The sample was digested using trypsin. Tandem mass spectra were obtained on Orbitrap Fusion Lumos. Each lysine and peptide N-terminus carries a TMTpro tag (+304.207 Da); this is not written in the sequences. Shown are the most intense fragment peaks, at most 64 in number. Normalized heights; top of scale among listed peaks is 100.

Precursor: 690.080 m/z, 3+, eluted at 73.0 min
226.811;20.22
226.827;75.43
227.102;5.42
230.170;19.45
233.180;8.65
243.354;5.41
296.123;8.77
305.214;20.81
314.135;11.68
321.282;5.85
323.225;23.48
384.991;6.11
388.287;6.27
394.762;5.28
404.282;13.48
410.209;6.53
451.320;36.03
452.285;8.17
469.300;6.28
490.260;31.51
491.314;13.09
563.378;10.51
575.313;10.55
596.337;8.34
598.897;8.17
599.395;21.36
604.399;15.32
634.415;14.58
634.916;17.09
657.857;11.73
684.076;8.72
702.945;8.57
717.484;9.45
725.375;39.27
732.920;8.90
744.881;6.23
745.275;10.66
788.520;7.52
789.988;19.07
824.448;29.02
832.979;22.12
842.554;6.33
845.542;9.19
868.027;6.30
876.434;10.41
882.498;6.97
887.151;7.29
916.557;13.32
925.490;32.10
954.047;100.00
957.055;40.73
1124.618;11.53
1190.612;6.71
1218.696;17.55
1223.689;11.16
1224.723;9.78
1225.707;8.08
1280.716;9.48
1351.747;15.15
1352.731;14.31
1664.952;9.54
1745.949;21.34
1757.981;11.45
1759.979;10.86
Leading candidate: VSLIAGVSKDVTDR
Confidence: very strong, 99%
Modifications: only the fixed ones
Elemental formula: C78[13C]14H160N20[15N]4O28
Monoisotopic mass: 2067.2185 Da
Intensity explained: 23%
Cleavages seen: 8 of 13
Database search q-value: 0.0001
Order not fixed by the main ion series: S8-D10, V11-R14
Assignments:
226.811;20.22 unassigned
226.827;75.43 unassigned
227.102;5.42 unassigned
230.170;19.45 unassigned
233.180;8.65 unassigned
243.354;5.41 unassigned
296.123;8.77 unassigned
305.214;20.81 tag ion
314.135;11.68 unassigned
321.282;5.85 unassigned
323.225;23.48 unassigned
384.991;6.11 unassigned
388.287;6.27 unassigned
394.762;5.28 unassigned
404.282;13.48 b1
410.209;6.53 unassigned
451.320;36.03 unassigned
452.285;8.17 unassigned
469.300;6.28 unassigned
490.260;31.51 y4
491.314;13.09 b2
563.378;10.51 unassigned
575.313;10.55 unassigned
596.337;8.34 unassigned
598.897;8.17 unassigned
599.395;21.36 unassigned
604.399;15.32 b3
634.415;14.58 unassigned
634.916;17.09 unassigned
657.857;11.73 unassigned
684.076;8.72 parent-H2O+++
702.945;8.57 unassigned
717.484;9.45 b4
725.375;39.27 unassigned
732.920;8.90 y11++
744.881;6.23 unassigned
745.275;10.66 unassigned
788.520;7.52 b5
789.988;19.07 b10++
824.448;29.02 unassigned
832.979;22.12 y13++
842.554;6.33 unassigned
845.542;9.19 b6
868.027;6.30 unassigned
876.434;10.41 unassigned
882.498;6.97 unassigned
887.151;7.29 unassigned
916.557;13.32 unassigned
925.490;32.10 unassigned
954.047;100.00 unassigned
957.055;40.73 unassigned
1124.618;11.53 y7
1190.612;6.71 unassigned
1218.696;17.55 unassigned
1223.689;11.16 y8
1224.723;9.78 unassigned
1225.707;8.08 unassigned
1280.716;9.48 y9
1351.747;15.15 y10
1352.731;14.31 unassigned
1664.952;9.54 y13
1745.949;21.34 unassigned
1757.981;11.45 unassigned
1759.979;10.86 unassigned